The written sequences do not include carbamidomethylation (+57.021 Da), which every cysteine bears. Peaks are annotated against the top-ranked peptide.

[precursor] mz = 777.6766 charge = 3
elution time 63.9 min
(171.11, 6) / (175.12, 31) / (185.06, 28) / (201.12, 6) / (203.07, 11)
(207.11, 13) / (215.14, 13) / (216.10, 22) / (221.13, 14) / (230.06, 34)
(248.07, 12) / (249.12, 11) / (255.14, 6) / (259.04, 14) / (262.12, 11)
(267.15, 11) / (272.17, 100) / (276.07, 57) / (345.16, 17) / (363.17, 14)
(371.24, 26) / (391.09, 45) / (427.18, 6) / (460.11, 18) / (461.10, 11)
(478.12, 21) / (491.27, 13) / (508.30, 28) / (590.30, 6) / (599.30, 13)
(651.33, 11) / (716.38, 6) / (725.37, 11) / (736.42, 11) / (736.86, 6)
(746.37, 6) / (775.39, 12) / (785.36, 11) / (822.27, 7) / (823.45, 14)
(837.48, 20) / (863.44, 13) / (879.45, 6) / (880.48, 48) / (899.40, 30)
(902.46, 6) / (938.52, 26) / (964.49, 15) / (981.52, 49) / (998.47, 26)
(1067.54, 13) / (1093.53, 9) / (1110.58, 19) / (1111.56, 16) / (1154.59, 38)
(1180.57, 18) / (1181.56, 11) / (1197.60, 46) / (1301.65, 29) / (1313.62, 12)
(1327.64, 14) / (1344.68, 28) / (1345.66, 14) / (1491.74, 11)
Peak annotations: y(1) (175.12) | y(2) (272.17) | y(3) (371.24) | y(4) (508.30) | y(6) (736.42) | y(7) (823.45) | y(8) (880.48) | y(9) (981.52) | y(9)^2 (491.27) | y(11) (1197.60) | y(11)^2 (599.30) | y(12) (1344.68) | y(13) (1491.74) | y(13)^2 (746.37) | b(2) (276.07) | b(3) (391.09) | b(4) (478.12) | y(2)-NH3 (255.14) | y(8)-NH3 (863.44) | y(9)-NH3 (964.49) | y(10)-NH3 (1093.53) | y(11)-NH3 (1180.57) | y(11)-H2O^2 (590.30) | y(12)-NH3 (1327.64) | b(4)-H2O (460.11) | b(7)-H2O (822.27) | a(2) (248.07) | int(DS-H2O) (185.06) | int(DS) (203.07) | int(NT) (216.10) | int(TF-CO) (221.13) | int(TF) (249.12) | int(FN) (262.12) | int(FNT-H2O) (345.16) | int(FNT) (363.17)
Sequence: CDDSFNTFFSETGSGK[Carbamyl]HVPR
Certainty: 90%
Molecular formula: C99H143N29O35S | Calculated mass: 2330.0022 Da | Precursor mass error: +2.5 ppm | Matched intensity: 65% | Cleavages seen: 14 of 19 | Protein match: Tubulin alpha chain (DPMN_058801, A0A9D4C2S2) | Residues: 45-64

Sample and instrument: Sampled organism(s): Dreissena polymorpha. Cleavage enzyme: trypsin. Acquisition instrument: Q Exactive.